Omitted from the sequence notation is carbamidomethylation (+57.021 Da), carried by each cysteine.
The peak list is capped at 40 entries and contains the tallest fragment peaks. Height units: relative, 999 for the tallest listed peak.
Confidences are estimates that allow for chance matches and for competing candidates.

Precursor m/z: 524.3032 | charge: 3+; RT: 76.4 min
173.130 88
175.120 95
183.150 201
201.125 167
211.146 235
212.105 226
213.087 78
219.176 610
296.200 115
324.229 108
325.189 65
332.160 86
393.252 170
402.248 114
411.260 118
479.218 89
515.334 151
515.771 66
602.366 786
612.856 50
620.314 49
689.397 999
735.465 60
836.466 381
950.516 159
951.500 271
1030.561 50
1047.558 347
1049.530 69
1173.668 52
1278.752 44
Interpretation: ISLPLPNFSSLNLR (confidence 0.99)
Molecular formula: C72H119N19O20
Bonds covered: 10 of 13
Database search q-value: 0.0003
Species: Homo sapiens
Order not shown by the fragments: I1-S2, L3-P4, N12-L13
Annotated peaks:
173.130: a2
175.120: y1
183.150: int. LP-CO
201.125: b2
211.146: int. LP
212.105: int. PN
296.200: b3-H2O
324.229: int. LPL
325.189: int. LPN
393.252: b4-H2O
402.248: y3
411.260: b4
515.334: y4
515.771: y9-NH3++
602.366: y5
689.397: y6
836.466: y7
950.516: y8
1047.558: y9

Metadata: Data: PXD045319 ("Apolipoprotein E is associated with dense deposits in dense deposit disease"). organism=Homo sapiens. Experimental condition: material: laser-microdissected glomeruli (FFPE kidney biopsy); clinical group: dense deposit disease. The protease used was trypsin.